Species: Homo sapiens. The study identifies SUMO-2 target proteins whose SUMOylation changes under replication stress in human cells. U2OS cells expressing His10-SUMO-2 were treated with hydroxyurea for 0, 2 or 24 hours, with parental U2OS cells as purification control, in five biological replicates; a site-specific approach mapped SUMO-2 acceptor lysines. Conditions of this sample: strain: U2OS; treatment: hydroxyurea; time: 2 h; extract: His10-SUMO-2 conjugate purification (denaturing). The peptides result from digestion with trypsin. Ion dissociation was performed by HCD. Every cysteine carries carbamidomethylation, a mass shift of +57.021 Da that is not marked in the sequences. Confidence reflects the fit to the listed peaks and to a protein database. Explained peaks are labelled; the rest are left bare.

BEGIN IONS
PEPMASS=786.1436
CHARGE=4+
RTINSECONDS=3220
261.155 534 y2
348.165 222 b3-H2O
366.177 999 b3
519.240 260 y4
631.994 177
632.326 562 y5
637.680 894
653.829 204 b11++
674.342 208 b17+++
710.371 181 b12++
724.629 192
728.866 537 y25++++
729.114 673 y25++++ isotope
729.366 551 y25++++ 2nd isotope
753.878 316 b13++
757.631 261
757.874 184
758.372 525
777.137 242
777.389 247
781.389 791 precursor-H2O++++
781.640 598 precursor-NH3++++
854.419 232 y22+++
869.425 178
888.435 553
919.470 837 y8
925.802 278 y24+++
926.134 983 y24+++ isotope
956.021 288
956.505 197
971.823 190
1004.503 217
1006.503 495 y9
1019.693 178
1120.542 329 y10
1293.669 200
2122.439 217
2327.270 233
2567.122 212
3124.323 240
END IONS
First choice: IDHLTNNRNDLISKEEQNSSSLLEENK at M+1
Match probability: 90%
Mods: none
Elemental formula: C129H214N40O51
Theoretical neutral mass: 3139.5382 Da
Intensity explained: 63%
Bond coverage: 12 of 26